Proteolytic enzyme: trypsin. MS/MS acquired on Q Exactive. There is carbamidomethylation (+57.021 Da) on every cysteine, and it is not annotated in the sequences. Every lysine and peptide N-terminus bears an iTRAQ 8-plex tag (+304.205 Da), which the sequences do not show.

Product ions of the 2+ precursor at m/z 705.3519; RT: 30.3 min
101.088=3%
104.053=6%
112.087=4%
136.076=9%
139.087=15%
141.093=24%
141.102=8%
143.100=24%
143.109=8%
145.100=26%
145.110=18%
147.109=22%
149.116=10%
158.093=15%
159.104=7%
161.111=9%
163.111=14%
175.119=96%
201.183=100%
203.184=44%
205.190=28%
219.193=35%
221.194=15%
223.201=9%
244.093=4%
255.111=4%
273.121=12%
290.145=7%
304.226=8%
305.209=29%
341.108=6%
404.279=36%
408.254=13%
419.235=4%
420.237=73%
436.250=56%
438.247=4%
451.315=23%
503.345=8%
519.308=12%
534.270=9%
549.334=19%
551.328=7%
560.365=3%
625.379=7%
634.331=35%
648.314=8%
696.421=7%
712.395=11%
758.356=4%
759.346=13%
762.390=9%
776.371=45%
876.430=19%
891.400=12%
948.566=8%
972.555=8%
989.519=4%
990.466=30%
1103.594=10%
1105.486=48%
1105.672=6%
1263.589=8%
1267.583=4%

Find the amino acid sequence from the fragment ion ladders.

A precursor at m/z 705.3519 with charge 2+ means a neutral mass of 1408.689 Da.

y-ion series, C-terminus onward, starting at 19.018 (water plus a proton):
y1 175.119: +156.101 = R
y2 290.145: +115.026 = D
y4 534.270: +244.125 = a mass that would fit F + P, or L/I + M
y5 648.314: +114.044 = N
y6 776.371: +128.057 = Q
y7 891.400: +115.029 = D
y8 990.466: +99.066 = V
Remainder from the last y ion to MH+: 419.23 = D with the terminal +304.21

b ions, from the N-terminus, starting at a proton (1.007):
b1 420.237: +419.230 = D with the terminal +304.21
b2 519.308: +99.071 = V
b3 634.331: +115.023 = D
b4 762.390: +128.059 = Q
b5 876.430: +114.040 = N
b6 989.519: +113.089 = L/I
From the final b ion to the whole peptide (MH+ minus water): 402.17 = an unread stretch

b 989.519 plus y 290.145 differs from the neutral mass plus two protons by 131.04 = M

The matching peptide is DVDQNLMDR; 1408.692 Da is its calculated mass. The mass differences alone cannot distinguish L from I.

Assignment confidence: 0.99
Assigned peaks: 104.053 imm. M; 112.087 imm. R-NH3; 158.093 y1-NH3; 175.119 y1; 273.121 y2-NH3; 290.145 y2; 420.237 b1; 519.308 b2; 534.270 y4; 634.331 b3; 648.314 y5; 758.356 y6-H2O; 759.346 y6-NH3; 762.390 b4; 776.371 y6; 876.430 b5; 891.400 y7; 989.519 b6; 990.466 y8